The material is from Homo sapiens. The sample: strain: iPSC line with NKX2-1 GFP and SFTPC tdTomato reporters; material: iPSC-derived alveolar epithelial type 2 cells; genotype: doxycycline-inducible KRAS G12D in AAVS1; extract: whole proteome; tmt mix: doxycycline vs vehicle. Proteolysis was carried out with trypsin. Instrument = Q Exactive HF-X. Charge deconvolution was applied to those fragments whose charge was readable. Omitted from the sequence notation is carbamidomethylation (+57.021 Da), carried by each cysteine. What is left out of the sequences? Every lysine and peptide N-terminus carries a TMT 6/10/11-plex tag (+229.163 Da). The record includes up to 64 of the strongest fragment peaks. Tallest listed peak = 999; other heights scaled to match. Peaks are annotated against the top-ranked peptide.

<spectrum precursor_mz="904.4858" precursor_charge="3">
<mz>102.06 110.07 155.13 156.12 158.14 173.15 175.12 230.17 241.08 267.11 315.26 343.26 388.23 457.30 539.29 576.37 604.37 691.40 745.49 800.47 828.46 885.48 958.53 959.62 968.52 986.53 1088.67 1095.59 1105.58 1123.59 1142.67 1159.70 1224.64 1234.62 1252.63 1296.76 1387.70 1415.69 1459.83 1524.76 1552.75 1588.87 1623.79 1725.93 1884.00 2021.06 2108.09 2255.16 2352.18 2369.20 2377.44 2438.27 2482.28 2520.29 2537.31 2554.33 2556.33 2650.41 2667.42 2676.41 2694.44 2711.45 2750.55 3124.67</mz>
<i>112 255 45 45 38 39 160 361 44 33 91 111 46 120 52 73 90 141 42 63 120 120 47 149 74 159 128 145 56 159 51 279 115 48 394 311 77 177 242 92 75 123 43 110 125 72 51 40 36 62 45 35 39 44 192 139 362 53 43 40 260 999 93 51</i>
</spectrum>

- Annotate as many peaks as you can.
  y1 (175.12) | y3 (388.23) | y4 (745.49) | y6 (959.62) | y7 (1088.67) | y8 (1159.70) | y9 (1296.76) | y10 (1459.83) | y11 (1588.87) | y12 (1725.93) | y14 (1884.00) | y15 (2021.06) | y16 (2108.09) | y17 (2255.16) | y18 (2369.20) | b1 (343.26) | b2 (457.30) | b3 (604.37) | b4 (691.40) | b5 (828.46) | b6 (885.48) | b7 (986.53) | b8 (1123.59) | b9 (1252.63) | b10 (1415.69) | b11 (1552.75) | b12 (1623.79) | b17 (2438.27) | y8-NH3 (1142.67) | y18-NH3 (2352.18) | b7-H2O (968.52) | b8-H2O (1105.58) | b9-H2O (1234.62) | b18-NH3 (2520.29) | a1 (315.26) | a3 (576.37) | a5 (800.47) | a7 (958.53) | a8 (1095.59) | a9 (1224.64) | a10 (1387.70) | a11 (1524.76) | prec (2711.45) | internal-HE (267.11) | imm(E) (102.06) | imm(H) (110.07) | cleaved tag (230.17)

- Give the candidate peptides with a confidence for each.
  * LNFSHGTHEYHAETIKNVR (confidence 0.99)

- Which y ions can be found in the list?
  y1, y3, y4, y6, y7, y8, y9, y10, y11, y12, y14, y15, y16, y17 and y18.